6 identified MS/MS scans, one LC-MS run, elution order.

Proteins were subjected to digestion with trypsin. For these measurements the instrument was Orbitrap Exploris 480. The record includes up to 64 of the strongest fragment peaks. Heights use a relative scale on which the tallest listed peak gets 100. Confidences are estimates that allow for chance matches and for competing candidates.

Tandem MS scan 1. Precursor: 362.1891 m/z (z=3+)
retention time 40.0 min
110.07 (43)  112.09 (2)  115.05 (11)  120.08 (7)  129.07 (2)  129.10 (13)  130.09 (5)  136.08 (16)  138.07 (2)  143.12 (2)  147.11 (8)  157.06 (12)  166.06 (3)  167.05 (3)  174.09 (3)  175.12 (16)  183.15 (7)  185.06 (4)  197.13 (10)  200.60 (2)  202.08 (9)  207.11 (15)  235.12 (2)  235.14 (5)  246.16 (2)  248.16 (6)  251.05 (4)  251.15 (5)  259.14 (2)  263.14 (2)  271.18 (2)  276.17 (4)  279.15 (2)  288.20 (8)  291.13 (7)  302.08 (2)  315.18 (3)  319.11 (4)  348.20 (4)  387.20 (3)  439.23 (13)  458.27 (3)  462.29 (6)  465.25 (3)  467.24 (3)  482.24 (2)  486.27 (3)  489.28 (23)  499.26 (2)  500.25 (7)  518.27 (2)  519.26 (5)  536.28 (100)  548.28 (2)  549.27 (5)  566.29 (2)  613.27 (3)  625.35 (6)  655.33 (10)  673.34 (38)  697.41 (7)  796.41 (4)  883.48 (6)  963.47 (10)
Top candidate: SNPLHPYTR (prob. 99%)
Neutral mass: 1083.545 Da
Explained peaks: 175.12 y1, 276.17 y2, 439.23 y3, 536.28 y4, 673.34 y5, 883.48 y7, 499.26 y8(2+), 202.08 b2, 259.14 y2-NH3, 518.27 y4-H2O, 519.26 y4-NH3, 655.33 y5-H2O, 185.06 b2-NH3, 174.09 a2, 235.12 internal HP, 251.15 internal LH, 348.20 internal PLH, 110.07 immonium H, 112.09 immonium R-NH3, 136.08 immonium Y

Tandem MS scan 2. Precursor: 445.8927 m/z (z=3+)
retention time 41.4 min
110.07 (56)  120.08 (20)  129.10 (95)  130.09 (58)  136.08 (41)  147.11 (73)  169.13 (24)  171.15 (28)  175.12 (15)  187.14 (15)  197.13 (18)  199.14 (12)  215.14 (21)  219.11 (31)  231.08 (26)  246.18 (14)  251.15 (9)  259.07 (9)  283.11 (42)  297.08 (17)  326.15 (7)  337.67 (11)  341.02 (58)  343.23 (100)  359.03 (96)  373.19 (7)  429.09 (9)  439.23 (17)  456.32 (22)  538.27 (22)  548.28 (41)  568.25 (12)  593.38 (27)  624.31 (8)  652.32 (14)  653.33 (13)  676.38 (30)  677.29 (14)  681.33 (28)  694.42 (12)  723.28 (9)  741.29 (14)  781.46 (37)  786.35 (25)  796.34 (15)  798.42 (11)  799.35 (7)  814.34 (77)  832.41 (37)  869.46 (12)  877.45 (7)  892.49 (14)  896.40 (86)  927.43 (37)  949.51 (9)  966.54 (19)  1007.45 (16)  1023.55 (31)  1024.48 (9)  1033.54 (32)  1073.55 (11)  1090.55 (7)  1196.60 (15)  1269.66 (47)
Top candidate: M(+15.99)YGGQSTHIPVK as its M+2 isotope (prob. 99%)
Neutral mass: 1334.656 Da (M+2 peak)
Explained peaks: 147.11 y1, 246.18 y2, 343.23 y3, 456.32 y4, 593.38 y5, 694.42 y6, 781.46 y7, 966.54 y9, 1023.55 y10, 741.29 b7, 129.10 y1-H2O, 130.09 y1-NH3, 892.49 y8-NH3, 949.51 y9-NH3, 677.29 b7-CH4SO, 723.28 b7-H2O, 814.34 b8-CH4SO, 927.43 b9-CH4SO, 1024.48 b10-CH4SO, 283.11 a2, 326.15 internal STH, 439.23 internal STHI, 110.07 immonium H, 136.08 immonium Y

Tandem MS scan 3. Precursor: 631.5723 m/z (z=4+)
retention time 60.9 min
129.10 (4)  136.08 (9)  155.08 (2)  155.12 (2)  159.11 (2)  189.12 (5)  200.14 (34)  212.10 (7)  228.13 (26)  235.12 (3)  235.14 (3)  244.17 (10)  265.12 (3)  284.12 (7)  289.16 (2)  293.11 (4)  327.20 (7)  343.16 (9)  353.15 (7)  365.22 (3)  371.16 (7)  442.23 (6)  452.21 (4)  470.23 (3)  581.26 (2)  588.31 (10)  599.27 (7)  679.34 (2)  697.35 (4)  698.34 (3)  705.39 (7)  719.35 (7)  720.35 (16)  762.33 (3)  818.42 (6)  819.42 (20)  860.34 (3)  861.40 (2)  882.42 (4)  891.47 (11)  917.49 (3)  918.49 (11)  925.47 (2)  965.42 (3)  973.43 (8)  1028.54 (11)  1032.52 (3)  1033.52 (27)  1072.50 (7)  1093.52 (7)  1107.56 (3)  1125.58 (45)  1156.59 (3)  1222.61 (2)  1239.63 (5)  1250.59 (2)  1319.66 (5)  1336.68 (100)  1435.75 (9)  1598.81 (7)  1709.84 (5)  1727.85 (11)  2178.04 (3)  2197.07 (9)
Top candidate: NIVPGESVEYVPNPHWFGEKPK (prob. 99%)
Neutral mass: 2522.260 Da
Explained peaks: 244.17 y2, 705.39 y6, 891.47 y7, 1028.54 y8, 1125.58 y9, 1239.63 y10, 1336.68 y11, 1435.75 y12, 1598.81 y13, 1727.85 y14, 2197.07 y19, 228.13 b2, 327.20 b3, 697.35 b7, 925.47 b9, 129.10 y1-H2O, 1222.61 y10-NH3, 1319.66 y11-NH3, 1709.84 y14-H2O, 679.34 b7-H2O, 200.14 a2, 155.08 internal PG, 212.10 internal PN, 235.12 internal PH, 265.12 internal EY-CO, 284.12 internal PGE, 293.11 internal EY, 371.16 internal PGES, 470.23 internal PGESV, 599.27 internal PGESVE, 136.08 immonium Y

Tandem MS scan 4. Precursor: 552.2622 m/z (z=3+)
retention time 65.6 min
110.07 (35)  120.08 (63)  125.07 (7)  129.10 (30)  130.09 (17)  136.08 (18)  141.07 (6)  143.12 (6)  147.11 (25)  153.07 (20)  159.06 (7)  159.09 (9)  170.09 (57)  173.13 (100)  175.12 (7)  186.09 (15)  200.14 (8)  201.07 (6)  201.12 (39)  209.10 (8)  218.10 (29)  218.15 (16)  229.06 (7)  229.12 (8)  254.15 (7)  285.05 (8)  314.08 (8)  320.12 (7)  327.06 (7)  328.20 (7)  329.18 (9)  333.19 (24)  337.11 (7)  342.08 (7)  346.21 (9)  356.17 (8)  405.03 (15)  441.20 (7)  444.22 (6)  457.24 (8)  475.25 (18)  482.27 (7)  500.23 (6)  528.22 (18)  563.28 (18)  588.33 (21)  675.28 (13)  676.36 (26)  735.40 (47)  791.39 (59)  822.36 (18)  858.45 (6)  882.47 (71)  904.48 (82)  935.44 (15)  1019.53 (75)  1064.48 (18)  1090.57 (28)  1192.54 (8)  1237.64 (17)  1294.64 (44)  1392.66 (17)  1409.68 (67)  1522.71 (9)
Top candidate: NMN(+0.98)GFAHFFIEQAK (prob. 90%)
Neutral mass: 1653.765 Da
Explained peaks: 147.11 y1, 218.15 y2, 346.21 y3, 475.25 y4, 588.33 y5, 735.40 y6, 882.47 y7, 1019.53 y8, 1090.57 y9, 1237.64 y10, 1409.68 y12, 129.10 y1-H2O, 130.09 y1-NH3, 200.14 y2-H2O, 201.12 y2-NH3, 328.20 y3-H2O, 329.18 y3-NH3, 457.24 y4-H2O, 1392.66 y12-NH3, 1522.71 y13-H2O, 229.06 b2-NH3, 218.10 a2, 209.10 internal AH, 320.12 internal N(+0.98)GF, 356.17 internal FAH, 110.07 immonium H, 120.08 immonium F

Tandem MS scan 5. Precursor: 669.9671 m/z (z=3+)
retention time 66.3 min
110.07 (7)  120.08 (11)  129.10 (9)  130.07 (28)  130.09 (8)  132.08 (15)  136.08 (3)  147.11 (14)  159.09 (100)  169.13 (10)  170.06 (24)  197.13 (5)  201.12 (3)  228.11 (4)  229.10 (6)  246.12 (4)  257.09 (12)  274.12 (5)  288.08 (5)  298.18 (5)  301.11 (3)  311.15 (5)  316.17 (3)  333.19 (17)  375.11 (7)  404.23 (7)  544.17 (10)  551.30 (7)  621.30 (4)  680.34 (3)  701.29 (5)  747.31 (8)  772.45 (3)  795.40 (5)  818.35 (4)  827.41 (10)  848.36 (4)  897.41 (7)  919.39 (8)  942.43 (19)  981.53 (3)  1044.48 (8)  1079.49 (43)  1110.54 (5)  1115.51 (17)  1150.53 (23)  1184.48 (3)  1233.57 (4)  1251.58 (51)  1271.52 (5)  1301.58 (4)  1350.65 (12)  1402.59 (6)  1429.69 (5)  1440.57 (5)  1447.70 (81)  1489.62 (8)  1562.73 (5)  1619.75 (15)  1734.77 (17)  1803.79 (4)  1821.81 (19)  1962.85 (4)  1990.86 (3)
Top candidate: WSN(+0.98)GDPVTAHDFEFAWK (prob. 90%)
Neutral mass: 2006.879 Da
Explained peaks: 147.11 y1, 333.19 y2, 404.23 y3, 551.30 y4, 680.34 y5, 827.41 y6, 942.43 y7, 1079.49 y8, 1150.53 y9, 1251.58 y10, 1350.65 y11, 1447.70 y12, 1562.73 y13, 1619.75 y14, 1734.77 y15, 1821.81 y16, 274.12 b2, 129.10 y1-H2O, 130.09 y1-NH3, 316.17 y2-NH3, 1233.57 y10-H2O, 1429.69 y12-H2O, 1803.79 y16-H2O, 544.17 b5-NH3, 1440.57 b13-NH3, 246.12 a2, 169.13 internal PV-CO, 197.13 internal PV, 201.12 internal VT, 288.08 internal N(+0.98)GD, 298.18 internal PVT, 375.11 internal SN(+0.98)GD, 621.30 internal PVTAHD, 110.07 immonium H, 120.08 immonium F, 159.09 immonium W

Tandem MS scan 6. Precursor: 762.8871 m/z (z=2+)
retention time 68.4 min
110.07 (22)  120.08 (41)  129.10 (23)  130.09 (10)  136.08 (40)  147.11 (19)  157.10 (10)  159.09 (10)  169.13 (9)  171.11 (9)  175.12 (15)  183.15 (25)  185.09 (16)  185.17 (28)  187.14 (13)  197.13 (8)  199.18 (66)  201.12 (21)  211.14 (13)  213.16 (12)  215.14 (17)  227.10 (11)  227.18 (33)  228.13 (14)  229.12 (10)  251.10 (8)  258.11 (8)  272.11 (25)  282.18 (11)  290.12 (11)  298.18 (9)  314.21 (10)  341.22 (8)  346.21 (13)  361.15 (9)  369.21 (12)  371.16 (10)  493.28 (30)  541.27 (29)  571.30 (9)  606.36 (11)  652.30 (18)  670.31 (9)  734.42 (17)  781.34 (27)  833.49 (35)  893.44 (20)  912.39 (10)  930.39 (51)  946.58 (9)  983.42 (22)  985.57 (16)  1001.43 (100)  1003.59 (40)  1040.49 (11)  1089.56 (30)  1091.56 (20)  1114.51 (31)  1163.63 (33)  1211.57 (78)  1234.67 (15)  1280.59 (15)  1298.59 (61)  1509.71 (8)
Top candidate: GTMAC(+57.02)GIVQIFAQK as its M+1 isotope (prob. 90%)
Neutral mass: 1523.760 Da (M+1 peak)
Explained peaks: 147.11 y1, 346.21 y3, 493.28 y4, 606.36 y5, 734.42 y6, 833.49 y7, 946.58 y8, 1003.59 y9, 1163.63 y10, 1234.67 y11, 290.12 b3, 361.15 b4, 129.10 y1-H2O, 130.09 y1-NH3, 272.11 b3-H2O, 341.22 internal IVQ, 120.08 immonium F